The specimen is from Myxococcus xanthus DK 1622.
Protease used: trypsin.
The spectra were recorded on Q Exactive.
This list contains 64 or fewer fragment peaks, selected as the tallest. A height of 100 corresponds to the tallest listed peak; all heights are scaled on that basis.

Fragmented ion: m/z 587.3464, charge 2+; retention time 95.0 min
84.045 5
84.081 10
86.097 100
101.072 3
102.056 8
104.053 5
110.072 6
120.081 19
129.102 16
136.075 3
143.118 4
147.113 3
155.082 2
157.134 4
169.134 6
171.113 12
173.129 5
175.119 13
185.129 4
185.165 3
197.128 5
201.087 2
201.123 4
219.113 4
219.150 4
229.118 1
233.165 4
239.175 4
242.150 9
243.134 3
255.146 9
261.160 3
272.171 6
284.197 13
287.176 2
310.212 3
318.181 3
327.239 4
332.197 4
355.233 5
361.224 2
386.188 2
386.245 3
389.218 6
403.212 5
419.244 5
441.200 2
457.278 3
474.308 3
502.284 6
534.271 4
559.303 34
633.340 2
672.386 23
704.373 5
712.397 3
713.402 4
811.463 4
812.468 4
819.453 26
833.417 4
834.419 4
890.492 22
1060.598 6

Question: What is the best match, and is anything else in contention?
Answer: LGLAFLGVMPR (near certain, 99%)

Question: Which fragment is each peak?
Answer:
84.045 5 unassigned
84.081 10 unassigned
86.097 100 immonium L/I
101.072 3 unassigned
102.056 8 unassigned
104.053 5 immonium M
110.072 6 unassigned
120.081 19 immonium F
129.102 16 unassigned
136.075 3 unassigned
143.118 4 a2
147.113 3 unassigned
155.082 2 unassigned
157.134 4 LA-CO internal
169.134 6 unassigned
171.113 12 b2
173.129 5 unassigned
175.119 13 y1
185.129 4 LA internal
185.165 3 unassigned
197.128 5 unassigned
201.087 2 unassigned
201.123 4 unassigned
219.113 4 AF internal
219.150 4 unassigned
229.118 1 unassigned
233.165 4 FL-CO internal
239.175 4 unassigned
242.150 9 GLA internal
243.134 3 unassigned
255.146 9 y2-NH3
261.160 3 FL internal
272.171 6 y2
284.197 13 b3
287.176 2 unassigned
310.212 3 unassigned
318.181 3 FLG internal
327.239 4 a4
332.197 4 LAF internal
355.233 5 b4
361.224 2 unassigned
386.188 2 y3-NH3
386.245 3 unassigned
389.218 6 GLAF internal
403.212 5 y3
419.244 5 unassigned
441.200 2 unassigned
457.278 3 unassigned
474.308 3 unassigned
502.284 6 y4
534.271 4 unassigned
559.303 34 y5
633.340 2 unassigned
672.386 23 y6
704.373 5 unassigned
712.397 3 unassigned
713.402 4 unassigned
811.463 4 unassigned
812.468 4 unassigned
819.453 26 y7
833.417 4 unassigned
834.419 4 unassigned
890.492 22 y8
1060.598 6 y10
Likely co-fragmented peptide: KVGNALEVIEAVDMLR [z=3] - 419.244 y3, 534.271 y4, 633.340 y5, 704.373 y6, 712.397 b7, 811.463 b8, 833.417 y7